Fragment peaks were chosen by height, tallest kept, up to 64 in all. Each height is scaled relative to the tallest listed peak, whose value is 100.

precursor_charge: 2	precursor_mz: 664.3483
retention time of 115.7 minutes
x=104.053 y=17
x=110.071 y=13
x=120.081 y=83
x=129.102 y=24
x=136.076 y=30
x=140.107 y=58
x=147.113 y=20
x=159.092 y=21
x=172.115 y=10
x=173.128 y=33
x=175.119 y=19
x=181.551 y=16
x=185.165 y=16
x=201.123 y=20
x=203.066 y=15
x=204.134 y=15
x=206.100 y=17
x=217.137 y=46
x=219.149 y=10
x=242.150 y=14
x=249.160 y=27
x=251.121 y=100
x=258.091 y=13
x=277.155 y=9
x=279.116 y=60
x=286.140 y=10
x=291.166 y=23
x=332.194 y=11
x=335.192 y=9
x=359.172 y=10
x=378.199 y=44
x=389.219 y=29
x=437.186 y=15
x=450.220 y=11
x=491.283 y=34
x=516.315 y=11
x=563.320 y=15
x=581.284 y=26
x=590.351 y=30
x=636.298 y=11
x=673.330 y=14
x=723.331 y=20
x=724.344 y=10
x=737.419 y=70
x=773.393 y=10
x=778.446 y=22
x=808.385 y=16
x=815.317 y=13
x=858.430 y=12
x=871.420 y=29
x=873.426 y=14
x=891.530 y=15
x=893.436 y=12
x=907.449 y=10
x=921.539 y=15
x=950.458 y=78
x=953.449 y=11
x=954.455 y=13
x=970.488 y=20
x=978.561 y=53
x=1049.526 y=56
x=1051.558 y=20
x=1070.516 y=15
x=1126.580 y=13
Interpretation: SDFGK(+56.03)FVLSSGK
Match confidence: fairly high, 90%
Modifications: propionylation on K5; Chemical formula: C61H94N14O19; Mass error: +0.1 ppm; Backbone bonds with an ion: 10 of 11; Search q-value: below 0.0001; Protein: Calreticulin (CALR, P27797); Protein positions: 44-55
Ion assignments:
immonium F 120.081
y1-18 129.102
y1 147.113
b2 203.066
y2 204.134
y3 291.166
y4 378.199
int(FGK(+56.03)) 389.219
y5 491.283
y10^2 563.320
y6 590.351
y7 737.419
y8 921.539
y9 978.561

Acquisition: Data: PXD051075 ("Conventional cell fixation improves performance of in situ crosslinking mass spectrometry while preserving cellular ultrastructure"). Species listed for the study: Escherichia coli and Homo sapiens. Sample conditions: strain: A549; material: cells; treatment: 4% formaldehyde fixation; dose: 1 mM labeling reagent; time: 30 min labeling; medium: Ham's F-12K with 10% FBS. The sample was digested using trypsin. The fragmentation method was HCD, and the measurements were made on Orbitrap Eclipse.